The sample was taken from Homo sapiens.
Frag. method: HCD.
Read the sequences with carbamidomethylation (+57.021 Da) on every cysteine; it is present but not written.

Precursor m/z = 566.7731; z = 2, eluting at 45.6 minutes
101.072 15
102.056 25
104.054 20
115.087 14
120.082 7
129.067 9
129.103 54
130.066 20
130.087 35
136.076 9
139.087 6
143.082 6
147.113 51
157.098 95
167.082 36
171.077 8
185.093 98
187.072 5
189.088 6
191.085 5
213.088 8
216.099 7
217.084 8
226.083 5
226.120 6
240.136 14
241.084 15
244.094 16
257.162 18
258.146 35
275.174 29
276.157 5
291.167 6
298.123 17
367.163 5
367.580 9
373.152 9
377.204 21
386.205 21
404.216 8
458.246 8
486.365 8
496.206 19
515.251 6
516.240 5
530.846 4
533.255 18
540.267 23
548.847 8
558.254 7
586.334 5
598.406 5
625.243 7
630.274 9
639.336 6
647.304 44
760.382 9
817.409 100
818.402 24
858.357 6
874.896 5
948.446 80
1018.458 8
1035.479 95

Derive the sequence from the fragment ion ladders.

With m/z 566.7731 and charge 2+, the precursor has a neutral mass of 1131.532 Da.

y-ion series, C-terminus onward, starting at 19.018 (water plus a proton):
y1 147.113: +128.095 = K
y2 275.174: +128.061 = Q
y3 404.216: +129.042 = E
y4 533.255: +129.039 = E
y5 647.304: +114.049 = N
y6 760.382: +113.078 = L/I
y7 817.409: +57.027 = G
y8 948.446: +131.037 = M
y9 1035.479: +87.033 = S
MH+ exceeds the last y ion by 97.06, corresponding to P

For the b series, read from the N-terminus and start from a proton (1.007):
b2 185.093: +184.086 = possibly P + S (order not shown)
b4 373.152: +188.059 = possibly G + M (order not shown)
b? 858.357: +485.205 = a stretch of undetermined residues
Last b ion to whole peptide (MH+, less water): 256.17 = possibly K + K, or K + Q (order not shown)

Result: PSMGLNEEQK, 1131.523 Da (calculated). The mass differences alone cannot distinguish L from I.

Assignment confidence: 0.99
Peak labels:
ion	m/z
y7	817.409
b2	185.093
y9	1035.479
a2	157.098
y8	948.446
y1-18	129.103
y1	147.113
y5	647.304
b2-18	167.082
y2-17	258.146
y1-17	130.087
y2	275.174
immonium E	102.056
y3-18	386.205
immonium M	104.054
y2-18	257.162
y4	533.255
b3-18	298.123
NE internal	244.094
immonium Q	101.072
y5-17	630.274
y6	760.382
b4	373.152
y9-17	1018.458
y3	404.216
precursor-17^2+	558.254
NE-28 internal	216.099
y4-18	515.251
b8	858.357
NE-18 internal	226.083
y4-17	516.240